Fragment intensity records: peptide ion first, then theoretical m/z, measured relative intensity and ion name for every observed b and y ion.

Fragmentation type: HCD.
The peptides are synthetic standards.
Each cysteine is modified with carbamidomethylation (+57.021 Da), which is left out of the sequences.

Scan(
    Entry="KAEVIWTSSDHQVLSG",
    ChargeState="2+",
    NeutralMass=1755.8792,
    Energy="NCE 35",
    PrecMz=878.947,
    Mz=[163.071, 200.139, 329.182, 428.250, 541.334, 627.809, 640.341, 691.839, 741.373, 828.461, 929.432, 1030.480, 1117.552, 1216.559, 1254.611],
    abundance=[9, 38, 39, 67, 48, 38, 8, 100, 28, 11, 8, 10, 34, 14, 31],
    annotation=["y2+", "b2+", "b3+", "b4+", "b5+", "b11++", "y6+", "b12++", "b13++", "b7+", "y9+", "y10+", "b10+", "y11+", "b11+"]
)

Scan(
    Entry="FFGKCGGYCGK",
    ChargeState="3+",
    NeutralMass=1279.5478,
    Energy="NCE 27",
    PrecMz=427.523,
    Mz=[147.113, 204.134, 264.118, 295.144, 321.139, 352.166, 364.165, 401.155, 465.202, 493.713, 527.228, 567.247, 584.250, 640.291, 641.271, 754.334, 801.302, 929.397, 986.418],
    abundance=[3, 10, 1, 5, 1, 1, 13, 5, 19, 100, 4, 99, 7, 1, 35, 1, 58, 2, 2],
    annotation=["y1+", "y2+", "y4++", "b2+", "y6++", "b3+", "y3+", "y7++", "y8++", "y9++", "y4+", "y10++", "y5+", "b5+", "y6+", "b7+", "y7+", "y8+", "y9+"]
)

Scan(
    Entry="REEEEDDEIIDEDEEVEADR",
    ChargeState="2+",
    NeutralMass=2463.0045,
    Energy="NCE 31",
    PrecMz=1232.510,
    Mz=[175.119, 361.183, 415.194, 490.226, 544.236, 589.294, 673.279, 718.337, 788.306, 847.379, 903.333, 962.406, 1032.375, 1091.449, 1145.454, 1145.459, 1206.476, 1258.543, 1373.570, 1432.644, 1561.686, 1617.640],
    abundance=[91, 30, 11, 6, 11, 29, 8, 13, 86, 87, 95, 12, 21, 100, 7, 7, 10, 9, 63, 10, 11, 12],
    annotation=["y1+", "y3+", "b3+", "y4+", "b4+", "y5+", "b5+", "y6+", "b6+", "y7+", "b7+", "y8+", "b8+", "y9+", "b19++", "b9+", "y10+", "b10+", "b11+", "y12+", "y13+", "b13+"]
)

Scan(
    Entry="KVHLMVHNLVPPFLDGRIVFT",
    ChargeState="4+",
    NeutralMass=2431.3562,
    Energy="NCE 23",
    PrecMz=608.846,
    Mz=[120.066, 267.134, 391.230, 423.581, 455.932, 460.764, 536.808, 586.342, 609.354, 634.868, 689.728, 690.052, 692.409, 722.750, 756.929, 771.773, 807.436, 920.520, 1171.677],
    abundance=[13, 8, 1, 9, 2, 4, 3, 23, 100, 5, 3, 2, 2, 12, 17, 5, 14, 4, 6],
    annotation=["y1+", "y2+", "b10+++", "b11+++", "b12+++", "y8++", "b9++", "b10++", "b5+", "b11++", "b18+++", "y18+++", "y6+", "b19+++", "b13++", "b20+++", "y7+", "y8+", "b10+"]
)

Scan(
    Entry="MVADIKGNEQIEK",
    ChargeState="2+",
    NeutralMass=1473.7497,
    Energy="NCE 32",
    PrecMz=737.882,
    Mz=[147.113, 231.116, 276.155, 302.153, 389.239, 417.180, 473.254, 479.737, 517.298, 529.796, 543.766, 587.309, 622.828, 672.362, 715.381, 760.384, 817.405, 829.424, 945.500, 958.466, 1058.584, 1086.525, 1173.611, 1199.609, 1244.648, 1343.717],
    abundance=[29, 87, 36, 17, 15, 75, 17, 5, 10, 23, 6, 13, 43, 23, 6, 13, 100, 6, 92, 12, 37, 18, 29, 4, 54, 6],
    annotation=["y1+", "b2+", "y2+", "b3+", "y3+", "b4+", "y8++", "b9++", "y4+", "y9++", "b10++", "y10++", "y11++", "y12++", "b7+", "y6+", "y7+", "b8+", "y8+", "b9+", "y9+", "b10+", "y10+", "b11+", "y11+", "y12+"]
)